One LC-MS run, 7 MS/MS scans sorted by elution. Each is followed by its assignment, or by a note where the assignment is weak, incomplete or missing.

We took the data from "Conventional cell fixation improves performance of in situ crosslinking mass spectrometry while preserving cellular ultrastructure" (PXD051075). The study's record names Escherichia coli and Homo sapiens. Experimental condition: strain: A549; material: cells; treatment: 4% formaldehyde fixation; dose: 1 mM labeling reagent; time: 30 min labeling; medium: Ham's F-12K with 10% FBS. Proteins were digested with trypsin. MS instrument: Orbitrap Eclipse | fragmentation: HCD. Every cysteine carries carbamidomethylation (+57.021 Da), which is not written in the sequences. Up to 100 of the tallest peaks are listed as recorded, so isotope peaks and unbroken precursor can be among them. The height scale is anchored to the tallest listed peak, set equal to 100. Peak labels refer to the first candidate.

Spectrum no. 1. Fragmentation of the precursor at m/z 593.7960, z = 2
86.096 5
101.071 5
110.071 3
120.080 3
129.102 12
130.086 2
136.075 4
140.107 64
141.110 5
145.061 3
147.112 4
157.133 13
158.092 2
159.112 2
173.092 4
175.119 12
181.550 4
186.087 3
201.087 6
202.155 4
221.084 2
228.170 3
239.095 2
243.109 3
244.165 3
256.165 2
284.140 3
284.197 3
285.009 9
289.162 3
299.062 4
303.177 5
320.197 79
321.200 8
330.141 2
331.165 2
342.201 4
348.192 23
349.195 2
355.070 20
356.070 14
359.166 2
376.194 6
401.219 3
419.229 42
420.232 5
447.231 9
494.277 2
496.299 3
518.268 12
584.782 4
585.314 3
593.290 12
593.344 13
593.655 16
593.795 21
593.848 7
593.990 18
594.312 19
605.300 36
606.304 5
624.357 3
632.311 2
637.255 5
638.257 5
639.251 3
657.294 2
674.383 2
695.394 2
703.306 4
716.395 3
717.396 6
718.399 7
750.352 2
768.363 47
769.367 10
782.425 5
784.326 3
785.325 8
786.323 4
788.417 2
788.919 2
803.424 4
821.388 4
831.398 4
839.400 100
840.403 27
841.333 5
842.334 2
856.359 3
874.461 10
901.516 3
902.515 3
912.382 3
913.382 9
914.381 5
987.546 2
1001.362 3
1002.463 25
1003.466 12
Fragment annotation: y1 +R (175.119), y3 +GG (289.162), y4 +S (376.194), y5 +A (447.231), y6 +A (518.268), y7 +S (605.300), y8 +Y (768.363), y9 +A (839.400), y10 +Y (1002.463), b2 +K[Propionyl]Y (348.192), b3 +A (419.229), y1-NH3 (158.092), y4-NH3 (359.166), y8-H2O (750.352), y9-H2O (821.388), b2-NH3 (331.165), b3-H2O (401.219), a1 (157.133), a2 (320.197), p^2 (593.795), SG internal (145.061), imm Y (136.075), a2 13C (321.200), b2 13C (349.195), b3 13C (420.232), y7 13C (606.304), y8 13C (769.367), y9 13C (840.403), y10 13C (1003.466)
First choice: K[Propionyl]YAYSAASGGR (probable)
Precursor mass error: -0.3 ppm
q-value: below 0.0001
Organism: Homo sapiens
Neutral mass: 1185.577 Da
Order not fixed by the main ion series: none

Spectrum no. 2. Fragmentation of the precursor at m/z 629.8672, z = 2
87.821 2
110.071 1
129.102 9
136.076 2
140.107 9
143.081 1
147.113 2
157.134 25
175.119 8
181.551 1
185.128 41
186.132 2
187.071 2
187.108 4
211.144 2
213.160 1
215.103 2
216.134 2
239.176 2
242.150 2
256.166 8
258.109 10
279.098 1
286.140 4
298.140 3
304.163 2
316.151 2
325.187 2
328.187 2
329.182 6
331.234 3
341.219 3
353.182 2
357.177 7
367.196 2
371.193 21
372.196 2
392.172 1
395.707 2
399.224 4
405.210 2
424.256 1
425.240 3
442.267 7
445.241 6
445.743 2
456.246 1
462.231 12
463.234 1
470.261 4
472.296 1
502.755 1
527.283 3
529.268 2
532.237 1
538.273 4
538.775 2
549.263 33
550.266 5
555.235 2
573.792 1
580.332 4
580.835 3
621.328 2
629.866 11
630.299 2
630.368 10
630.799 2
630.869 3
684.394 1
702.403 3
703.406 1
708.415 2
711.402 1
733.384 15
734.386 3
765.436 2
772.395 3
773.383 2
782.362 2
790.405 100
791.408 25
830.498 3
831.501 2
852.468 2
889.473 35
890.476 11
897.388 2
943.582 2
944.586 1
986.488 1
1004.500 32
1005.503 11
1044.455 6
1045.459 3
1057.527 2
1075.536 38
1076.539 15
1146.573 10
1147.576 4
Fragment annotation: y1 +K (147.113), y2 +K[Propionyl] (331.234), y5 +EEL (702.403), y6 +K (830.498), y7 +L (943.582), y7^2 (472.296), y9^2 +SE (580.332), b2 +VS (187.108), b3 +E (316.151), y1-H2O (129.102), y5-H2O (684.394), b3-H2O (298.140), p^2 (629.866), y9^2 13C (580.835), p^2 13C (630.368), p^2 13C2 (630.869), y5 13C (703.406), y6 13C (831.501), y7 13C (944.586)
First choice: VSELKEELK[Propionyl]K (possible)
Neutral mass: 1257.720 Da

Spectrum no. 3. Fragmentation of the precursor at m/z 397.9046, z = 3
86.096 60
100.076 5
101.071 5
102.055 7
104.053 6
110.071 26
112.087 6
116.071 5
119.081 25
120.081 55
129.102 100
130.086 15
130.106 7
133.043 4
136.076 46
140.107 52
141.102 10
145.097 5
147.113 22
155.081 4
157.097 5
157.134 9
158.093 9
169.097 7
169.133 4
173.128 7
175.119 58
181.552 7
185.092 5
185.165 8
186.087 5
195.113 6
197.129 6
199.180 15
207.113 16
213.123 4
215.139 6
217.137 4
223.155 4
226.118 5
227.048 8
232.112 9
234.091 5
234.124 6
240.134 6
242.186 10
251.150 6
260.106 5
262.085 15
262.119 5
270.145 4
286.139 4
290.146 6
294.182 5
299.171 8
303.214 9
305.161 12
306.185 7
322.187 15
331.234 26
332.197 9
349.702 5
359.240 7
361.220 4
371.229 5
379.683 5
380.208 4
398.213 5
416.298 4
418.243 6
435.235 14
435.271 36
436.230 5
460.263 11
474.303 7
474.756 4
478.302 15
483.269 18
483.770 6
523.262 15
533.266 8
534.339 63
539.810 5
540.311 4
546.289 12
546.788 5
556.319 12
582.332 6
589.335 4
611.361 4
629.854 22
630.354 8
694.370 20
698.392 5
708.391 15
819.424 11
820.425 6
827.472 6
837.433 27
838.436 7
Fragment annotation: y1 +K (147.113), y2 +K[Propionyl] (331.234), y3 +F (478.302), y5 +TE (708.391), y6 +E (837.433), y7^2 +K (483.269), y8^2 +L (539.810), y1-H2O (129.102), y1-NH3 (130.086), y4-H2O (589.335), y6-H2O (819.424), y7-NH3^2 (474.756), b3-H2O^2 (169.133), a2 (199.180), LKE internal (371.229), imm L/I (86.096), imm E (102.055), imm F (120.081), y1-H2O 13C (130.106), y7^2 13C (483.770), y8^2 13C (540.311), y6-H2O 13C (820.425), y6 13C (838.436)
First choice: ILKETEFK[Propionyl]K (probable)
Precursor mass error: +0.8 ppm
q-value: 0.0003
Organism: Homo sapiens
Neutral mass: 1190.692 Da
Order not fixed by the main ion series: T5-E6

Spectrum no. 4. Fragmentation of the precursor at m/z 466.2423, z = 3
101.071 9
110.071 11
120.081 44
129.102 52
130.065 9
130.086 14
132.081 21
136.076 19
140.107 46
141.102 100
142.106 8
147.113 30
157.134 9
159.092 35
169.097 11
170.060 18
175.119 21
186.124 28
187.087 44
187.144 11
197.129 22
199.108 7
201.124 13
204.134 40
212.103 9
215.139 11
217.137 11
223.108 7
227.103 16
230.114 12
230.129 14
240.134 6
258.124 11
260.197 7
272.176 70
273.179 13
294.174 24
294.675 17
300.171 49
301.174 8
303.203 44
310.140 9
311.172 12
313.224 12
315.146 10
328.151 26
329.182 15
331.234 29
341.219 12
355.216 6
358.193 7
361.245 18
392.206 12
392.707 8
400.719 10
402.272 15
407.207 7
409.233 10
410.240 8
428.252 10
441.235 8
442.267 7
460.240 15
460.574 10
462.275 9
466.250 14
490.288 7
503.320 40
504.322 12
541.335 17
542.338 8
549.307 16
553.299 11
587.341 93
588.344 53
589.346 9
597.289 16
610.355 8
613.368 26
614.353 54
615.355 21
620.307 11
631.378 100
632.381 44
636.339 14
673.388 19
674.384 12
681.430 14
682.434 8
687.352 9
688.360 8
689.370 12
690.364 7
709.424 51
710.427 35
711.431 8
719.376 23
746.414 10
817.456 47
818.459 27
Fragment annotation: y1 +K (147.113), y2 +K[Propionyl] (331.234), y3 +M (462.275), y4 +S (549.307), y5 +S (636.339), y6^2 +F (392.206), y1-H2O (129.102), y1-NH3 (130.086), y2-H2O (313.224), b5-NH3 (597.289), a1 (101.071), p-H2O^3 (460.240), imm F (120.081), y6^2 13C (392.707), p-H2O^3 13C (460.574)
First choice: QLEKDFSSMK[Propionyl]K (possible)
Neutral mass: 1395.705 Da

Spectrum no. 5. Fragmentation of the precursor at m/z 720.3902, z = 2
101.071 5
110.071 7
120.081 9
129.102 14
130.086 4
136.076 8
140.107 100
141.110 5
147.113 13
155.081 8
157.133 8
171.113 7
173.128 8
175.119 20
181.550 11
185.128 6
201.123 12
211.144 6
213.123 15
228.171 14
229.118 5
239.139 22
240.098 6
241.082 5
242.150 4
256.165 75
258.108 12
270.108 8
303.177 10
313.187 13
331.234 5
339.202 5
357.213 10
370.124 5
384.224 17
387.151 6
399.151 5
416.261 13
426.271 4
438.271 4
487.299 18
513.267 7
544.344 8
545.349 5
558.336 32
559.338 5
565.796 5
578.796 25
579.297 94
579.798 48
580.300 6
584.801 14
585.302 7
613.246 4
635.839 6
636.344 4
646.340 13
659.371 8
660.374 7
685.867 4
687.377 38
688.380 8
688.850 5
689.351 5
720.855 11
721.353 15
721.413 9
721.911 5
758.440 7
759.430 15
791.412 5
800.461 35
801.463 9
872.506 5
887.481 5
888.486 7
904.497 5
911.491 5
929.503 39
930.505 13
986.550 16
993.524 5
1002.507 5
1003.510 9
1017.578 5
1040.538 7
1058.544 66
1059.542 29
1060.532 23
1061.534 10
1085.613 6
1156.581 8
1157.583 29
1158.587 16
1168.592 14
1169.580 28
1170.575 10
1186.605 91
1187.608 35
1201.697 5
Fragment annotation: y1 +K (147.113), y4 +NK[Propionyl]V (544.344), y5 +D (659.371), y6 +V (758.440), y7 +E (887.481), y8 +D (1002.507), y10 +PG (1156.581), y10^2 (578.796), b2 +LG (171.113), b5 +LPG (438.271), y1-H2O (129.102), y1-NH3 (130.086), y2-H2O (228.171), y4 13C (545.349)
First choice: LGLPGDEVDNK[Propionyl]VK (possible)
Neutral mass: 1438.766 Da

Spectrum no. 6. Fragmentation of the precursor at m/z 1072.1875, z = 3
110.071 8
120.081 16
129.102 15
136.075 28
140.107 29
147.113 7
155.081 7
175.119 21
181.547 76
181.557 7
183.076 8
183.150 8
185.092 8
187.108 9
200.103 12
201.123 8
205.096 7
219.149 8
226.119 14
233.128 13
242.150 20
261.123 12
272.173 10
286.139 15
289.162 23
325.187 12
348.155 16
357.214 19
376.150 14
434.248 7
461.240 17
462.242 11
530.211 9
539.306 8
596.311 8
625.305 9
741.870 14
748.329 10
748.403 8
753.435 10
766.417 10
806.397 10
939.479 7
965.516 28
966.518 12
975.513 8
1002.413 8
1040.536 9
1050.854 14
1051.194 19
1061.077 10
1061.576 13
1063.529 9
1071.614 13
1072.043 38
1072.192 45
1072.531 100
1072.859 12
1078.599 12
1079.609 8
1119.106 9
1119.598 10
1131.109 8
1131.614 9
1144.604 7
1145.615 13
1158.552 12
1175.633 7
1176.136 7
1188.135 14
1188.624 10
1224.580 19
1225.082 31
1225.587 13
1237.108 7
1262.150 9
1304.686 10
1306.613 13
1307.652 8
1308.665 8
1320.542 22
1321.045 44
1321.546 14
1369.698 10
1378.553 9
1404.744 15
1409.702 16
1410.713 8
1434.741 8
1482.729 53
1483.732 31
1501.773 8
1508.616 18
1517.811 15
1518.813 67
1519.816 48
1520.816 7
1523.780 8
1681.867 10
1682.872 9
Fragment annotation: y1 +R (175.119), y3 +GG (289.162), y5 +HI (539.306), y7 +TI (753.435), y9 +PD (965.516), y10 +L (1078.599), y13 +SED (1409.702), y22^2 (1224.580), b6 (766.417), b6-H2O (748.403), b11-NH3^2 (625.305), a2 (219.149), TK[Propionyl]A internal (357.214), imm H (110.071), imm F (120.081), imm Y (136.075), y9 13C (966.518), y10 13C (1079.609), y22^2 13C (1225.082), y22^2 13C2 (1225.587), y13 13C (1410.713)
First choice: FVTK[Propionyl]AYPVSGCFDYLSEDLPDTIHIGGR with an M+1 precursor (possible)
Neutral mass: 3213.541 Da (M+1 peak)

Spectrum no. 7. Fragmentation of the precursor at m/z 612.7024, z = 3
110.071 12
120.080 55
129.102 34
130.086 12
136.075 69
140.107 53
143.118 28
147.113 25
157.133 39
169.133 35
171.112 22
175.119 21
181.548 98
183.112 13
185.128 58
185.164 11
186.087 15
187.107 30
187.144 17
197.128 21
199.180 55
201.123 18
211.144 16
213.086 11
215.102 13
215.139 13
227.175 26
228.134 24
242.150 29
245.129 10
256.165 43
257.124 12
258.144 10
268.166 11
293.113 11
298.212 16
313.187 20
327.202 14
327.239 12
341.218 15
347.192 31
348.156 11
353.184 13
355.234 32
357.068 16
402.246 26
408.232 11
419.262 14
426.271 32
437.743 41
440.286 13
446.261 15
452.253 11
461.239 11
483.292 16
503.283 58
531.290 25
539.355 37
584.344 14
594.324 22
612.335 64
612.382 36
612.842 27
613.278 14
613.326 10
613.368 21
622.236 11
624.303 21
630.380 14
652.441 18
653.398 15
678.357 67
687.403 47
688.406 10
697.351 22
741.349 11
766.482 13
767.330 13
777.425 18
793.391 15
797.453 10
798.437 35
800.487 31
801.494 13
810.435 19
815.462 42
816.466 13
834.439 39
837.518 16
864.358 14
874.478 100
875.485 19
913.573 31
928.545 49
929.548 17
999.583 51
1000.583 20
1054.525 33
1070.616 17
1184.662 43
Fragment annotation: y1 +K (147.113), y3 +AE (347.192), y4 +V (446.261), y5 +G (503.283), y6 +K[Propionyl] (687.403), y7 +Q (815.462), y7^2 (408.232), y8 +I (928.545), y9 +A (999.583), y10 +A (1070.616), y11 +N (1184.662), b2 +LA (185.128), b3 +A (256.165), b4 +V (355.234), b5 +A (426.271), b6 +L (539.355), b7 +I (652.441), b8 +N (766.482), b9 +A (837.518), y1-H2O (129.102), y1-NH3 (130.086), y2-H2O (258.144), y7-H2O (797.453), y7-NH3 (798.437), a2 (157.133), a4 (327.239), GVA internal (228.134), AAV internal (242.150), NAA internal (257.124), ALI internal (298.212), AIQ internal (313.187), LIN internal (341.218), IQK[Propionyl]G internal (483.292), y6 13C (688.406), y7 13C (816.466), y8 13C (929.548), y9 13C (1000.583)
First choice: LAAVALINAAIQK[Propionyl]GVAEK (probable)
Precursor mass error: -1.4 ppm
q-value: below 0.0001
Organism: Homo sapiens
Neutral mass: 1835.085 Da
Order not fixed by the main ion series: L1-A2, A16-E17